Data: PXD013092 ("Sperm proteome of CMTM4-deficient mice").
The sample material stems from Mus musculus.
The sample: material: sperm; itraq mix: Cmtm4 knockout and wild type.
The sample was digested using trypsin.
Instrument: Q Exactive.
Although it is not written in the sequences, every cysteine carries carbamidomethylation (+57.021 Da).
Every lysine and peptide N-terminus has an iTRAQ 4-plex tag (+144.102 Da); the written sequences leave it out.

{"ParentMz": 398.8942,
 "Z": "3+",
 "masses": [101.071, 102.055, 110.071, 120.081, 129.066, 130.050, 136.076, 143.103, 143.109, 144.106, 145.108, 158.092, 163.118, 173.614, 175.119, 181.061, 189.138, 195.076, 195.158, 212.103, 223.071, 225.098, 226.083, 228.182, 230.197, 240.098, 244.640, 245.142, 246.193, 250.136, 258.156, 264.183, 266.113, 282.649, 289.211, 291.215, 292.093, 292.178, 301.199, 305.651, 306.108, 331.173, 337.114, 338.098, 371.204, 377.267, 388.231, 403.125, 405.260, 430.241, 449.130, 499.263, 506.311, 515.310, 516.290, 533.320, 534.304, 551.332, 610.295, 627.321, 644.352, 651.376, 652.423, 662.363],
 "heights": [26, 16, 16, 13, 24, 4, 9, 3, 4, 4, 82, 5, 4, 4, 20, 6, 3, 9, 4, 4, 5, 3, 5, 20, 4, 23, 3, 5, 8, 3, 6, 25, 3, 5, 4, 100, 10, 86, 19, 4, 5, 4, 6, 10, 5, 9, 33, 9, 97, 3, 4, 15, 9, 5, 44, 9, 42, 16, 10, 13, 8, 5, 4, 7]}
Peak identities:
- y(1), 291.215
- b(2), 405.260
- b(1), 292.178
- whole tag, 145.108
- b(3)-H2O, 516.290
- b(3), 534.304
- y(2)-NH3, 388.231
- imm(Q), 101.071
- a(1), 264.183
- imm(E), 102.055
- imm(F), 120.081
- a(3), 506.311
- y(3), 533.320
- a(2), 377.267
- b(4)-H2O, 644.352
- b(4), 662.363
- y(3)-H2O, 515.310
Call: FLEQQNK
Est. probability: 0.90
Modifications: only the fixed ones | Molecular formula: C48[13C]6H87N13[15N]2O15 | Precursor error: -3.4 ppm | Bond coverage: 5 of 6 | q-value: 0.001 | Order not fixed by the main ion series: Q5-N6